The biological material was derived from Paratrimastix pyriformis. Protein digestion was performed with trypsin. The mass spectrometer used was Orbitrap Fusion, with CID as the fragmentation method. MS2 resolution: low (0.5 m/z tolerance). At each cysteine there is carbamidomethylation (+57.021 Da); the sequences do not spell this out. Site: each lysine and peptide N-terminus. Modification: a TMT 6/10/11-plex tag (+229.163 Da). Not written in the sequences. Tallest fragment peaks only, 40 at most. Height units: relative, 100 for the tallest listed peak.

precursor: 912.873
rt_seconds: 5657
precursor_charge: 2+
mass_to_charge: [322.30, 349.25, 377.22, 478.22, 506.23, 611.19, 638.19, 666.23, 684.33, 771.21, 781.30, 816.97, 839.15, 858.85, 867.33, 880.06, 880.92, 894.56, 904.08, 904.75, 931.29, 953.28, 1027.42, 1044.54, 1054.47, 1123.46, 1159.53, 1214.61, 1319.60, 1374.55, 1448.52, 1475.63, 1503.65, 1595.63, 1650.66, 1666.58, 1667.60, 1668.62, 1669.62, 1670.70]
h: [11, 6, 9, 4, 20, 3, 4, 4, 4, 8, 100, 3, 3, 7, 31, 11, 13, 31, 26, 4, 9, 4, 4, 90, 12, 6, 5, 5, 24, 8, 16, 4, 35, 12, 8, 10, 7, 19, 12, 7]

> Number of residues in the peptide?
11 residues.

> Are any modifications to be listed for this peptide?
No, there is none to report.

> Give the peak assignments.
322.30 = y2, 611.19 = y4, 771.21 = y5, 931.29 = y6, 1044.54 = y7, 1159.53 = y8, 1319.60 = y9, 1448.52 = y10, 377.22 = b1, 506.23 = b2, 666.23 = b3, 781.30 = b4, 894.56 = b5, 1054.47 = b6, 1214.61 = b7, 1374.55 = b8, 1503.65 = b9, 1650.66 = b10, 1027.42 = y7-NH3, 349.25 = a1, 478.22 = a2, 638.19 = a3, 1475.63 = a9, 904.08 = parent-H2O 2+

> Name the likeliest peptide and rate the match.
FECDICCCEFR
ID confidence: 99%

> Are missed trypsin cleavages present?
No missed sites.

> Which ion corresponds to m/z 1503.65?
The identity of the m/z 1503.65 peak is b9: the first 9 residues (FECDICCCE), charge 1+.